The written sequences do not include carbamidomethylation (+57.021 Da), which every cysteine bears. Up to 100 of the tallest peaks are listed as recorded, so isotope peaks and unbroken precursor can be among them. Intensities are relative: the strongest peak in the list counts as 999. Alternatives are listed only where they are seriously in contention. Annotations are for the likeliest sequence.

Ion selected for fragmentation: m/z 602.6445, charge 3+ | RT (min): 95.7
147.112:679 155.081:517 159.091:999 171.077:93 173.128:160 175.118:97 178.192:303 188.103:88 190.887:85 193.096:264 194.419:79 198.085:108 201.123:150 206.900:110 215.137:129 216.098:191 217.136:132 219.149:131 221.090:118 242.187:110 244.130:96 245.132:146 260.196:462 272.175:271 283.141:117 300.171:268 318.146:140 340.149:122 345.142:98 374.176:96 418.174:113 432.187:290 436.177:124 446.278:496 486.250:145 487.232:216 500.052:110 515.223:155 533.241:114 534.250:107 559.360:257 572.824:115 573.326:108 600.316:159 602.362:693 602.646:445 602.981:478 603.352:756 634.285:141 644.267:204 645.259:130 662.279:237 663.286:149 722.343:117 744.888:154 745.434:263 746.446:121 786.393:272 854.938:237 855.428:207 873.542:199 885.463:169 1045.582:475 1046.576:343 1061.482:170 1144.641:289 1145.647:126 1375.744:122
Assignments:
ion	m/z
y1+	147.112
b2+	155.081
W immonium	159.091
int. NT-CO	188.103
int. GY-CO	193.096
int. NT-H2O	198.085
int. NT	216.098
int. GY	221.090
y2-H2O+	242.187
int. DK	244.130
y2+	260.196
int. WI-CO	272.175
int. WI	300.171
b3+	318.146
int. NTE	345.142
b4+	432.187
y3+	446.278
int. WIW	486.250
int. GDKW	487.232
b5-H2O+	515.223
b5+	533.241
y4+	559.360
y9++	572.824
y9++ M+1	573.326
precursor+++	602.646
precursor+++ M+1	602.981
a6+	634.285
b6-H2O+	644.267
b6-NH3+	645.259
b6+	662.279
b6+ M+1	663.286
y12++	744.888
y5+	745.434
y14++	854.938
y6+	873.542
y8+	1045.582
b10+	1061.482
y9+	1144.641
y9+ M+1	1145.647
Peptide matches:
* PGYNTEVGDKWIWLK	secure
PTMs: none
Molecular formula: C86H124N20O23
From protein: NADH dehydrogenase [ubiquinone] 1 alpha subcomplex subunit 10, mitochondrial (NDUFA10, O95299)
Taxon: Homo sapiens
Cleavage: one end was not made by the enzyme
Order not shown by the fragments: G8-D9

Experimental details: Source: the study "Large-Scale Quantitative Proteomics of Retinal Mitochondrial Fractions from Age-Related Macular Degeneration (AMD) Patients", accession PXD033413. Species of origin: Homo sapiens. Proteins were digested with trypsin. Data were collected on Orbitrap Fusion Lumos.